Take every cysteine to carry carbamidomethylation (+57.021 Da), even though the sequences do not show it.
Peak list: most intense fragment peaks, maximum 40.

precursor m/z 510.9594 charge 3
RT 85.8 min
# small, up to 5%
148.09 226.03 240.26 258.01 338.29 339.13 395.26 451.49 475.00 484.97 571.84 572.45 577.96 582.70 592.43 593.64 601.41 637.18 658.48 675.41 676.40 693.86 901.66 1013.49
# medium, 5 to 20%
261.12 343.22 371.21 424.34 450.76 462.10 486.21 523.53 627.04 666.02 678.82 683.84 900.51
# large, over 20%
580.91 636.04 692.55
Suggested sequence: LSGIPPAPRGVPQIE
Confidence: very high
Other possibilities: none in contention
Molecular formula: C69H115N19O20
Mass error: -0.1 ppm
Matched intensity: 72%
Fragment ions:
148.09	y1
258.01	b3
261.12	y2
343.22	a4
486.21	y4
523.53	b11^2
580.91	y11^2
636.04	b13^2
666.02	y13^2
692.55	b14^2

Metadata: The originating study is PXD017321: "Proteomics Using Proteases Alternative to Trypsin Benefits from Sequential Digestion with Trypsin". Sample from Schizosaccharomyces pombe OY26. Sample details: strain: oy26; material: whole cell lysate; extract: in-gel digest with GluC. Peptides were produced with Glu-C as the protease. Acquisition: CID on LTQ Orbitrap Elite. Fragment masses are of low resolution, good to about 0.5 m/z.